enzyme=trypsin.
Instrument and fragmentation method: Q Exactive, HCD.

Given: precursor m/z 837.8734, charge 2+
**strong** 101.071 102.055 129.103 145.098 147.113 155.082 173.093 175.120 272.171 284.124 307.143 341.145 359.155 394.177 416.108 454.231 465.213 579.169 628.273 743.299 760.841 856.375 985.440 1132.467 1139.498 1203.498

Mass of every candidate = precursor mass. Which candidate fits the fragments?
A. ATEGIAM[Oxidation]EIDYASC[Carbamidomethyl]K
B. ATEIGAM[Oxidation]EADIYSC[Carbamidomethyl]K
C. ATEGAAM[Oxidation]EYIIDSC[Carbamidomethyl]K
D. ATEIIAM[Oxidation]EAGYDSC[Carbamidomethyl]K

Pick A, ATEGIAM[Oxidation]EIDYASC[Carbamidomethyl]K.

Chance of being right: 99%
Peak annotations: 147.113: y1, 307.143: y2, 394.177: y3, 465.213: y4, 628.273: y5, 743.299: y6, 856.375: y7, 985.440: y8, 1132.467: y9, 1203.498: y10, 173.093: b2, 359.155: b4, 129.103: y1-H2O, 1139.498: y10-CH4SO, 155.082: b2-H2O, 284.124: b3-H2O, 341.145: b4-H2O, 454.231: b5-H2O, 145.098: a2, 102.055: imm(E)